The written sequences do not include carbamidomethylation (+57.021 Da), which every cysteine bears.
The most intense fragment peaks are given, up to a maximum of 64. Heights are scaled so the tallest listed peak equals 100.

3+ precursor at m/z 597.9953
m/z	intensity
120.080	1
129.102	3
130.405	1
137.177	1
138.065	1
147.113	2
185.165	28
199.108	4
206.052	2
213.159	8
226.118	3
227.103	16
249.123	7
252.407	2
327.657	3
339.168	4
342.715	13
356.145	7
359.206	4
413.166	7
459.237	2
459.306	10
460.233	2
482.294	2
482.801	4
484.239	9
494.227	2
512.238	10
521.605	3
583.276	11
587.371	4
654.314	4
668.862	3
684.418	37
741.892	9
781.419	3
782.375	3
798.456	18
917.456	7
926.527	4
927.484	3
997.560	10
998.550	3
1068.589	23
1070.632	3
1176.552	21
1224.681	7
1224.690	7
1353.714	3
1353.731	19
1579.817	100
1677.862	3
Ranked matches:
#1 VIPEEGVAAQNPQGVRK | high
Modifications: none
Matched intensity: 77%
Bond coverage: 12 of 16
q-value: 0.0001
Taxon: Trichoplusia ni
Neutral mass: 1790.964 Da
Stretches of unproven order: V1-I2, G6-V7, G14-R16
Annotated peaks: y1-H2O = 129.10, y1 = 147.11, a2 = 185.17, int. PE-CO = 199.11, b2 = 213.16, int. PQ = 226.12, int. PE = 227.10, y6 2+ = 342.72, int. PEE = 356.15, int. PEEG = 413.17, y4 = 459.31, int. PEEGV = 512.24, int. PEEGVA = 583.28, y5 = 587.37, y13-NH3 2+ = 668.86, y6 = 684.42, y14 2+ = 741.89, y7-NH3 = 781.42, y7 = 798.46, y8 = 926.53, y9 = 997.56, y10 = 1068.59, y12 = 1224.68, y13 = 1353.73, y15 = 1579.82

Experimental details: Organisms in this study: Spodoptera frugiperda and Trichoplusia ni. Sample details: strain: High Five; material: cells; extract: tryptic peptides, high pH reversed-phase prefractionated; method: MaxQuant Andromeda peak list, HCD FTMS. The enzyme used for digestion was trypsin. Note that fragments of known charge are reported as if singly charged.